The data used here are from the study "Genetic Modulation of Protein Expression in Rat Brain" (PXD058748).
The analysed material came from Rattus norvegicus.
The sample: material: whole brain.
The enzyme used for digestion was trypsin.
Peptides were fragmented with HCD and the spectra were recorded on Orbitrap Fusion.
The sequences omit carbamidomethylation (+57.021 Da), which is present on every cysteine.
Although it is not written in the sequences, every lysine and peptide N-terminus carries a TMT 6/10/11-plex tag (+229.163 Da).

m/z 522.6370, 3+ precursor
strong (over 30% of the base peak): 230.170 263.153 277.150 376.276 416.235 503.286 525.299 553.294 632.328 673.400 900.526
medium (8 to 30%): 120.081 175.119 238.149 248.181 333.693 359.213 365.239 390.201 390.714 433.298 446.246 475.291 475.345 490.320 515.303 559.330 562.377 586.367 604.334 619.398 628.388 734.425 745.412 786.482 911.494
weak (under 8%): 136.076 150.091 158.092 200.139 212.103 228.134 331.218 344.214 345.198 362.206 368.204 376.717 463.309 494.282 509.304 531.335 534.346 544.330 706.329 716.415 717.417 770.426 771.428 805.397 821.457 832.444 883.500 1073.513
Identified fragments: {"y1-NH3+": 158.09, "y1+": 175.12, "intact tag": 230.17, "b3++": 277.15, "a1+": 331.22, "b4++": 333.69, "b1+": 359.21, "b5++": 390.71, "b2+": 416.24, "a3+": 525.30, "b3+": 553.29, "y5+": 586.37, "y6+": 673.40, "y7+": 786.48, "y8-NH3+": 883.50, "y8+": 900.53}
Call: EGHINLSGLQLR
Chance of being right: 99%
Not ruled out: nothing close
Modified residues: only the fixed ones; Molecular formula: C65[13C]4H117N20[15N]O20; Monoisotopic mass: 1564.8888 Da; Precursor mass error: +0.2 ppm; Intensity explained: 40%; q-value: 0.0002; Precursor neutral mass: 1564.889 Da; Order taken from the database: G8-L11